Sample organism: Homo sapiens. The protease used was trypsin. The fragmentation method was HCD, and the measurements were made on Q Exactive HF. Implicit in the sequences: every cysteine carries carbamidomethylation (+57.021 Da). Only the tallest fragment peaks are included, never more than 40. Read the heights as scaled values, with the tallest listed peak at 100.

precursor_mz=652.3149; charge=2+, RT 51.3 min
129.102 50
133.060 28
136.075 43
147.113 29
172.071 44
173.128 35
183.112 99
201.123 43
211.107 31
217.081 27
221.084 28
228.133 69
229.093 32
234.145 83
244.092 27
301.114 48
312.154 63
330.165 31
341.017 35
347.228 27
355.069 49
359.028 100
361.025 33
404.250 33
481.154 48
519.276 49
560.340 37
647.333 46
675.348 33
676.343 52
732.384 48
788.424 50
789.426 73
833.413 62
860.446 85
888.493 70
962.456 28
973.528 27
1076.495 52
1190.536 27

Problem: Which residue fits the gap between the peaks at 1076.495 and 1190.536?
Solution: The match is asparagine (N): gap 114.041, residue mass 114.043.

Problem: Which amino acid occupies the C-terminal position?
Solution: Lysine, K.

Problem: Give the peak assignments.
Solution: 147.113 (y1), 234.145 (y2), 404.250 (y4), 519.276 (y5), 647.333 (y6), 833.413 (y7), 962.456 (y8), 1076.495 (y9), 1190.536 (y10), 228.133 (b2), 129.102 (y1-H2O), 211.107 (b2-NH3)

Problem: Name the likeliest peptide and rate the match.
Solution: INNEWQDAVSK (99%)

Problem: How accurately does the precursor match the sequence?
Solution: Calculated m/z 652.3175 implies an error of -4.0 ppm.

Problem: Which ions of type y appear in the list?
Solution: y1, y2, y4, y5, y6, y7, y8, y9 and y10.

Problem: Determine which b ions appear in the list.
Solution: b2.